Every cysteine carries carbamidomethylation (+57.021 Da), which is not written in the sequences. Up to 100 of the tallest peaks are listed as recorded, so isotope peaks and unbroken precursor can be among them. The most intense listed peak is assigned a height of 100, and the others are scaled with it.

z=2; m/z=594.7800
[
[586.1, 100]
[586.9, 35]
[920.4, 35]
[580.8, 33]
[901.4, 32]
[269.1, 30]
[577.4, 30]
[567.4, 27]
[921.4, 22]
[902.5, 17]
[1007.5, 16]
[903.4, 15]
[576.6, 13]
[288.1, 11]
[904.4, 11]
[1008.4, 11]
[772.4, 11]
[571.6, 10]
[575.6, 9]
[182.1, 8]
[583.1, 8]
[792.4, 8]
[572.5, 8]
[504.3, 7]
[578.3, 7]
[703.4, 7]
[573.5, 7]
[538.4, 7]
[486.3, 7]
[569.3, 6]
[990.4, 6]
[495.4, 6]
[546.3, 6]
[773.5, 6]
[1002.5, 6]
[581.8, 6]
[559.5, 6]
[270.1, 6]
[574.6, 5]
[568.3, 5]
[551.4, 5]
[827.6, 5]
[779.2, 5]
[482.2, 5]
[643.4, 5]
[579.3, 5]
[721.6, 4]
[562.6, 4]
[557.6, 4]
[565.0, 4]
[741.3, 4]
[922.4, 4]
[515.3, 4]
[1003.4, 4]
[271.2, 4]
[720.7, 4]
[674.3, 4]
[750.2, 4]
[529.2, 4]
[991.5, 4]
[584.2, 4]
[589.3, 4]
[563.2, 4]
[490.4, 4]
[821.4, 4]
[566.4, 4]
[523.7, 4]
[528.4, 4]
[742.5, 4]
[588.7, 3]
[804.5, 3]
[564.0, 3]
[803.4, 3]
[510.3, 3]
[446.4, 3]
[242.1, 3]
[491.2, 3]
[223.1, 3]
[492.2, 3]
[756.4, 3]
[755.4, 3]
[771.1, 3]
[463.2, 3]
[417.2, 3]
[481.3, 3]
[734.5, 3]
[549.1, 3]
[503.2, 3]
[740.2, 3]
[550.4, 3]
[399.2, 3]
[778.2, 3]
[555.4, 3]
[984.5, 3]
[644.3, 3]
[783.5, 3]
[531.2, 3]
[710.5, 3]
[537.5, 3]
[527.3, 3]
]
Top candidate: WTEEKFVSY
Assignment confidence: 99%
Modifications: none; Chemical formula: C57H77N11O17; Calculated mass: 1187.5499 Da; Mass error: -3.7 ppm; Explained intensity: 40%; Backbone bonds with an ion: 8 of 8; Measured neutral mass: 1187.545 Da
Ion assignments:
  586.1 precursor-H2O++
  920.4 b7
  901.4 y7
  269.1 y2
  921.4 b7 M+1
  1007.5 b8
  288.1 b2
  1008.4 b8 M+1
  772.4 y6
  182.1 y1
  990.4 b8-NH3
  773.5 y6 M+1
  1002.5 y8
  643.4 y5
  515.3 y4
  1003.4 y8 M+1
  674.3 b5
  991.5 b8-NH3 M+1
  821.4 b6
  803.4 b6-H2O
  417.2 b3
  399.2 b3-H2O
  984.5 y8-H2O

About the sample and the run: Acquisition: CID on Orbitrap Fusion ETD. Expect fragment mass errors of up to 0.5 m/z. Origin: chemical peptide synthesis.